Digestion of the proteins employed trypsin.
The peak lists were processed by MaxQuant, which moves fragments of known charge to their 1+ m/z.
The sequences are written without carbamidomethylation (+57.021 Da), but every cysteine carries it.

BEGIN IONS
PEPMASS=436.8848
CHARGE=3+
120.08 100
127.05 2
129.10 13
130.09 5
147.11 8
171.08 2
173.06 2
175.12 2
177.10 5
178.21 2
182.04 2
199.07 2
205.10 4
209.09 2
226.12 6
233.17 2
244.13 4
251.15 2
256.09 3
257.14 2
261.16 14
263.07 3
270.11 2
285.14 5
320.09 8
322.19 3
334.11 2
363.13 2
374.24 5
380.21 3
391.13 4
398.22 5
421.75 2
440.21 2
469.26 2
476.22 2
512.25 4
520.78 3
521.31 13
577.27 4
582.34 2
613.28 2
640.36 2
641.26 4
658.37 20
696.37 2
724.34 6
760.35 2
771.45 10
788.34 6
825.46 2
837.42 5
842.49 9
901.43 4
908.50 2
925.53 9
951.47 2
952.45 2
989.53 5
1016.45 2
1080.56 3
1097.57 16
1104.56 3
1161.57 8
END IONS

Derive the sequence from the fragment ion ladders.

Precursor (3+) at m/z 436.8848: neutral mass 1307.633 Da.

The y-ion series, read from the C-terminus, with a start of 19.018 (water plus a proton):
y1 147.11: +128.09 = K
y2 261.16: +114.05 = N
y3 374.24: +113.08 = L/I
y4 521.31: +147.07 = F
y5 658.37: +137.06 = H
y6 771.45: +113.08 = L/I
y7 842.49: +71.04 = A
y8 989.53: +147.04 = M(+15.99)
y9 1104.56: +115.03 = D
y10 1161.57: +57.01 = G
From the last y ion to the intact peptide (MH+): 147.07 = F

b ladder, read from the N-terminal end, beginning with a proton (1.007):
b2 205.10: +204.09 = tentatively F + G, order unknown
b? 788.34: +583.24 = a gap, left open

Peptide match FGDM[Oxidation]ALHFLNK; calc. mass 1307.633 Da. Telling L from I takes more than these masses.

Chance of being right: 0.99
Peak annotations: imm. F = 120.08 | y1-H2O = 129.10 | y1-NH3 = 130.09 | y1 = 147.11 | int GD = 173.06 | a2 = 177.10 | b2 = 205.10 | y2-NH3 = 244.13 | int LH = 251.15 | int HF-CO = 257.14 | y2 = 261.16 | int DM[Oxidation] = 263.07 | int HF = 285.14 | int GDM[Oxidation] = 320.09 | int ALH = 322.19 | int DM[Oxidation]A = 334.11 | y3 = 374.24 | int GDM[Oxidation]A = 391.13 | int LHF = 398.22 | y7++ = 421.75 | int ALHF = 469.26 | y4 = 521.31 | y5 = 658.37 | b7-CH4SO = 724.34 | a7 = 760.35 | y6 = 771.45 | b7 = 788.34 | y7-NH3 = 825.46 | y7 = 842.49 | y8-CH4SO = 925.53 | y8 = 989.53 | y10-CH4SO = 1097.57 | y9 = 1104.56 | y10 = 1161.57